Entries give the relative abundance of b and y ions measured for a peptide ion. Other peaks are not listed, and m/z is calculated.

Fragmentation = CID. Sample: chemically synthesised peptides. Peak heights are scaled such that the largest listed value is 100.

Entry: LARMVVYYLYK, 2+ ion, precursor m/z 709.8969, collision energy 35
{286.173, 0.1} b5^2
{310.176, 24.7} y2
{341.230, 3.3} b3
{375.197, 0.1} y5^2
{417.239, 1.4} b7^2
{423.260, 12.8} y3
{472.270, 2.0} b4
{474.265, 0.4} y7^2
{498.770, 5.7} b8^2
{555.312, 3.7} b9^2
{571.338, 5.1} b5
{586.324, 13.9} y4
{617.836, 3.1} y9^2
{636.844, 1.7} b10^2
{653.355, 3.0} y10^2
{670.407, 18.7} b6
{749.387, 12.3} y5
{833.470, 26.7} b7
{848.455, 7.7} y6
{947.524, 4.8} y7
{996.534, 53.6} b8
{1078.564, 7.6} y8
{1109.618, 100.0} b9
{1234.665, 0.2} y9
{1272.681, 41.7} b10
{1305.702, 0.1} y10

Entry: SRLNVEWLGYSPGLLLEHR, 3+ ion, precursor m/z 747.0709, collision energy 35
{221.114, 0.6} y3^2
{236.137, 0.5} b4^2
{244.140, 1.9} b2
{312.178, 13.5} y2
{334.198, 1.8} y5^2
{350.193, 1.5} b6^2
{357.224, 1.3} b3
{390.740, 0.5} y6^2
{419.251, 3.4} y7^2
{441.220, 16.4} y3
{443.233, 4.0} b7^2
{467.777, 70.0} y8^2
{471.267, 9.9} b4
{499.775, 7.9} b8^2
{511.293, 28.2} y9^2
{528.285, 5.3} b9^2
{554.305, 25.1} y4
{570.336, 7.2} b5
{592.825, 6.1} y10^2
{609.817, 12.7} b10^2
{621.336, 19.6} y11^2
{653.333, 19.0} b11^2
{667.389, 24.6} y5
{677.878, 8.2} y12^2
{699.378, 22.3} b6
{701.859, 16.4} b12^2
{730.370, 12.9} b13^2
{770.917, 5.9} y13^2
{780.473, 6.4} y6
{786.912, 6.2} b14^2
{835.438, 4.1} y14^2
{837.494, 39.2} y7
{843.454, 3.9} b15^2
{884.973, 1.9} y15^2
{885.458, 21.3} b7
{899.996, 6.5} b16^2
{934.547, 100.0} y8
{941.994, 1.0} y16^2
{964.517, 4.5} b17^2
{998.536, 25.3} y17^2
{998.542, 25.3} b8
{1021.579, 32.1} y9
{1033.047, 5.6} b18^2
{1055.563, 25.3} b9
{1076.587, 0.5} y18^2
{1184.642, 5.4} y10
{1218.627, 16.4} b10
{1241.664, 19.7} y11
{1305.659, 21.1} b11
{1354.748, 3.0} y12
{1459.733, 0.1} b13
{1572.817, 1.8} b14
{1685.901, 0.6} b15

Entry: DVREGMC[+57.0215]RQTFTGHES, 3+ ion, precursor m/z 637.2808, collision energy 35
{186.106, 0.1} b3^2
{215.090, 0.5} y4^2
{215.103, 0.5} b2
{235.092, 1.6} y2
{279.138, 0.4} b5^2
{339.148, 0.8} y6^2
{371.204, 1.4} b3
{372.151, 2.6} y3
{389.672, 0.4} y7^2
{429.173, 1.9} y4
{500.246, 5.0} b4
{502.724, 4.6} b8^2
{530.221, 4.1} y5
{557.268, 1.9} b5
{566.753, 7.9} b9^2
{611.767, 5.5} y10^2
{617.277, 10.1} b10^2
{677.287, 3.5} y11^2
{677.289, 3.5} y6
{688.308, 2.6} b6
{690.811, 8.0} b11^2
{705.798, 3.2} y12^2
{741.335, 17.9} b12^2
{769.846, 100.0} b13^2
{770.319, 100.0} y13^2
{778.337, 2.6} y7
{838.375, 97.4} b14^2
{848.339, 2.5} b7
{848.370, 2.5} y14^2
{897.904, 0.4} y15^2
{902.896, 3.3} b15^2
{906.395, 1.5} y8
{1004.440, 0.6} b8
{1062.496, 0.4} y9
{1132.499, 0.3} b9
{1222.527, 0.1} y10
{1380.615, 0.1} b11
{1410.589, 0.1} y12
{1481.662, 0.1} b12
{1539.631, 0.1} y13

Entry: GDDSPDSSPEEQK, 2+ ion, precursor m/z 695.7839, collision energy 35
{275.171, 4.8} y2
{288.083, 2.4} b3
{359.174, 0.1} y6^2
{375.115, 26.4} b4
{404.214, 4.0} y3
{460.204, 0.2} y8^2
{472.167, 3.3} b5
{508.730, 31.8} y9^2
{533.257, 2.1} y4
{552.246, 28.1} y10^2
{587.194, 8.3} b6
{609.760, 9.1} y11^2
{630.309, 64.9} y5
{667.273, 0.8} y12^2
{674.226, 11.2} b7
{717.341, 30.6} y6
{761.258, 25.0} b8
{804.373, 19.8} y7
{858.311, 0.8} b9
{919.400, 9.5} y8
{987.354, 5.2} b10
{1016.453, 100.0} y9
{1103.485, 6.4} y10
{1116.396, 9.2} b11
{1218.512, 1.3} y11
{1244.455, 6.7} b12

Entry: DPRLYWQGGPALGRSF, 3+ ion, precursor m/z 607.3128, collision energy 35
{185.098, 0.2} b3^2
{205.113, 0.1} y3^2
{213.087, 0.3} b2
{253.118, 2.1} y2
{290.166, 0.2} y5^2
{323.171, 0.3} b5^2
{369.188, 0.9} b3
{374.211, 47.6} y7^2
{402.722, 5.4} y8^2
{409.219, 3.4} y3
{416.211, 4.8} b6^2
{431.233, 4.9} y9^2
{466.241, 52.9} y4
{482.272, 2.3} b4
{495.262, 5.4} y10^2
{508.751, 5.9} b8^2
{537.262, 23.8} b9^2
{579.325, 15.6} y5
{585.788, 2.4} b10^2
{588.301, 7.4} y11^2
{621.307, 28.7} b11^2
{645.336, 6.3} b5
{650.362, 4.5} y6
{669.833, 6.5} y12^2
{677.849, 100.0} b12^2
{706.359, 7.7} b13^2
{726.375, 2.5} y13^2
{747.415, 22.8} y7
{784.410, 12.2} b14^2
{804.426, 4.7} y14^2
{804.436, 4.7} y8
{827.926, 27.7} b15^2
{831.415, 3.8} b6
{852.952, 0.3} y15^2
{861.458, 15.5} y9
{959.473, 5.7} b7
{989.516, 1.0} y10
{1016.495, 3.2} b8
{1073.516, 14.8} b9
{1170.569, 0.1} b10
{1175.596, 0.1} y11
{1241.606, 0.6} b11

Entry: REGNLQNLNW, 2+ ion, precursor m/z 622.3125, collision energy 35
{205.097, 15.5} y1
{286.151, 3.0} b2
{319.140, 51.0} y2
{343.172, 3.4} b3
{406.704, 3.0} b7^2
{432.224, 9.0} y3
{457.215, 8.2} b4
{463.246, 19.6} b8^2
{520.268, 54.0} b9^2
{546.267, 17.3} y4
{570.299, 19.3} b5
{674.326, 10.8} y5
{698.358, 41.2} b6
{787.410, 4.8} y6
{812.401, 23.6} b7
{901.453, 0.6} y7
{925.485, 100.0} b8
{958.474, 2.5} y8
{1039.528, 58.3} b9
{1087.517, 0.1} y9

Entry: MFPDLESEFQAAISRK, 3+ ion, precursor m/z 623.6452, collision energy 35
{252.169, 0.6} y4^2
{279.116, 7.2} b2
{287.687, 0.1} y5^2
{376.169, 0.1} b3
{387.235, 0.1} y7^2
{390.246, 0.1} y3
{491.196, 0.1} b4
{503.330, 0.1} y4
{525.291, 0.2} y9^2
{568.807, 0.7} y10^2
{574.367, 0.1} y5
{604.280, 1.0} b5
{633.328, 0.7} y11^2
{645.404, 0.1} y6
{689.870, 0.4} y12^2
{733.323, 0.2} b6
{747.383, 1.2} y13^2
{773.463, 0.1} y7
{795.910, 100.0} y14^2
{820.355, 0.1} b7
{869.444, 4.3} y15^2
{920.531, 0.1} y8
{949.397, 0.1} b8
{1136.606, 0.1} y10
{1366.598, 0.1} b12

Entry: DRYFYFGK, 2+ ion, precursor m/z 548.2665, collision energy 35
{204.134, 9.6} y2
{272.135, 1.6} b2
{331.171, 0.1} y5^2
{351.203, 9.4} y3
{373.169, 0.2} b5^2
{435.199, 1.3} b3
{446.703, 0.2} b6^2
{475.214, 0.5} b7^2
{490.753, 100.0} y7^2
{514.266, 6.7} y4
{582.267, 6.0} b4
{661.334, 3.2} y5
{745.330, 20.8} b5
{824.398, 7.9} y6
{892.399, 30.3} b6
{949.420, 21.6} b7

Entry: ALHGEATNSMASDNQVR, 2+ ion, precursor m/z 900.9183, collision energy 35
{274.187, 0.6} y2
{322.187, 8.9} b3
{379.209, 2.7} b4
{397.693, 0.1} b8^2
{402.246, 4.0} y3
{441.209, 0.5} b9^2
{508.251, 11.4} b5
{516.289, 22.1} y4
{542.248, 0.1} b11^2
{561.254, 1.1} y10^2
{579.289, 10.4} b6
{611.778, 0.4} y11^2
{631.316, 6.8} y5
{643.278, 0.3} b13^2
{647.296, 0.1} y12^2
{680.336, 6.0} b7
{700.299, 0.7} b14^2
{711.818, 0.7} y13^2
{718.348, 20.0} y6
{740.328, 1.5} y14^2
{789.385, 17.7} y7
{794.379, 8.9} b8
{808.858, 100.0} y15^2
{813.862, 0.3} b16^2
{865.400, 5.7} y16^2
{881.411, 7.5} b9
{920.425, 11.4} y8
{1007.457, 17.2} y9
{1012.452, 7.0} b10
{1083.489, 17.2} b11
{1121.500, 17.3} y10
{1170.521, 3.9} b12
{1222.548, 22.0} y11
{1285.548, 11.8} b13
{1293.585, 21.3} y12
{1399.591, 2.3} b14
{1422.628, 7.8} y13
{1479.649, 29.4} y14
{1527.649, 2.4} b15
{1616.708, 0.6} y15
{1626.718, 4.8} b16
{1729.792, 0.1} y16